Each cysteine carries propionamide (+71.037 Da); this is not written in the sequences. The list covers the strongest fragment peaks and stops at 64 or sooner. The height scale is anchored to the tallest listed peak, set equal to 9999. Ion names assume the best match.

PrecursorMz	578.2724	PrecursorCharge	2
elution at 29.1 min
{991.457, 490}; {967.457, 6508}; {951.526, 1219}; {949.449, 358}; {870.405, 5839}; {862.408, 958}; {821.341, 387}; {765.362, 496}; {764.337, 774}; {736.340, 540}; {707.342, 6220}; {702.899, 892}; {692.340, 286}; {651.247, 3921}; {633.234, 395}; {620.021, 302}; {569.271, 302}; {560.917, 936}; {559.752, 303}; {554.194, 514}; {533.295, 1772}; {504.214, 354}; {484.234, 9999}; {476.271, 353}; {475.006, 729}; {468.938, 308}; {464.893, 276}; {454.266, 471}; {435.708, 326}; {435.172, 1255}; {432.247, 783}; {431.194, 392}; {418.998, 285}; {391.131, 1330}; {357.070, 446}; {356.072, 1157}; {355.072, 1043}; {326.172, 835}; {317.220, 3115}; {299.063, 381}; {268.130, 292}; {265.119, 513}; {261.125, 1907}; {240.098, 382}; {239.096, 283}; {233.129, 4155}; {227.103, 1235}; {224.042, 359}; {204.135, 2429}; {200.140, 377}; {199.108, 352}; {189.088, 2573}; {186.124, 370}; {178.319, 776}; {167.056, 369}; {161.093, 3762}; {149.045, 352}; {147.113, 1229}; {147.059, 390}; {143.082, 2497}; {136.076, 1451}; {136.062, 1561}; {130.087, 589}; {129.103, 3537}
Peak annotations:
y1-H2O 129.103
y1-NH3 130.087
imm Y 136.076
y1 147.113
a2 161.093
y2-H2O 186.124
b2 189.088
internal TP 199.108
y2 204.135
internal PY-CO 233.129
internal PY 261.125
b3-H2O 268.130
y3 317.220
internal CTD 391.131
b4-H2O 431.194
y4 432.247
internal PYC 435.172
y7²⁺ 435.708
y8²⁺ 484.234
internal CTDI 504.214
y5 533.295
internal YCTD 554.194
precursor-H2O²⁺ 569.271
internal PYCTD 651.247
y6 707.342
internal PYCTDI 764.337
y7 870.405
y8-H2O 949.449
y8 967.457
Suggested sequence: STPYCTDIGK
Certainty: 99%
Lower-ranked matches: nothing close
Modifications: only the fixed ones
Chemical formula: C49H78N12O18S
Theoretical neutral mass: 1154.5278 Da
Mass error: +2.1 ppm
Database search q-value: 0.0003

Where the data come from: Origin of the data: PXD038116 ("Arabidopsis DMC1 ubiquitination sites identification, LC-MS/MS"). The peptides come from proteins digested with trypsin. Source instrument: Orbitrap Fusion Lumos.